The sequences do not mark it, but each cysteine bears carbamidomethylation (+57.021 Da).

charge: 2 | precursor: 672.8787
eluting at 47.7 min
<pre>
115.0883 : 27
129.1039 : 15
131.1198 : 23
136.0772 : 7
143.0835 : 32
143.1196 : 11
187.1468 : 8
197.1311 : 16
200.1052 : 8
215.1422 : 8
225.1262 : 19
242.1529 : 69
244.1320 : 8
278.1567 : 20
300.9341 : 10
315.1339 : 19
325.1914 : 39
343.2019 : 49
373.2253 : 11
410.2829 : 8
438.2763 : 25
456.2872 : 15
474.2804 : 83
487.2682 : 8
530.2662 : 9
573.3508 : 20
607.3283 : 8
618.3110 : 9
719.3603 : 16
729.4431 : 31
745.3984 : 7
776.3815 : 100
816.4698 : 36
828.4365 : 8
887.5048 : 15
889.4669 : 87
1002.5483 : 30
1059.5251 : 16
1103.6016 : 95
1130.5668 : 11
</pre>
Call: IQTIIGTMNPTR (0.99)
Modified residues: none | Elemental formula: C57H101N17O18S | Monoisotopic mass: 1343.7231 Da | Precursor error: +14.7 ppm | Matched intensity: 59% | Taxon: Carnobacterium maltaromaticum | Measured neutral mass: 1343.743 Da | Order not shown by the fragments: I1-Q2, P10-R12
Explained peaks:
- int. TI-CO, 187.1468
- int. TI-H2O, 197.1311
- int. TI, 215.1422
- b2-NH3, 225.1262
- b2, 242.1529
- b3-H2O, 325.1914
- b3, 343.2019
- y3, 373.2253
- b4-H2O, 438.2763
- b4, 456.2872
- y4, 487.2682
- y11-H2O^2, 607.3283
- y5, 618.3110
- y6, 719.3603
- y7, 776.3815
- y8, 889.4669
- y9, 1002.5483
- y10, 1103.6016
Likely interfering peptide: AAGDPIKGYEGAASGVVPVMK (3+), giving b2 143.0835, b3 200.1052, y2 278.1567, b4 315.1339, y4 474.2804, y5 573.3508, y7 729.4431, y8 816.4698, b11 1059.5251, b12 1130.5668

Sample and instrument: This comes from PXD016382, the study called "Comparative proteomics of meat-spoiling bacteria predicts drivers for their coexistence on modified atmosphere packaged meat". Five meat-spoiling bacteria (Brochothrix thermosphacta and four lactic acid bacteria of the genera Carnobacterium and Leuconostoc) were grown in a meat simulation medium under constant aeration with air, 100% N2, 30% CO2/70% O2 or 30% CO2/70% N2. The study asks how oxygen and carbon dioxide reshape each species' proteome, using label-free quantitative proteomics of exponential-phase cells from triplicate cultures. Recorded for this sample: material: bacterial cells; medium: meat simulation medium; time: exponential growth phase. Proteolysis was carried out with trypsin. The spectra come from Q Exactive HF-X, and fragmentation was by HCD.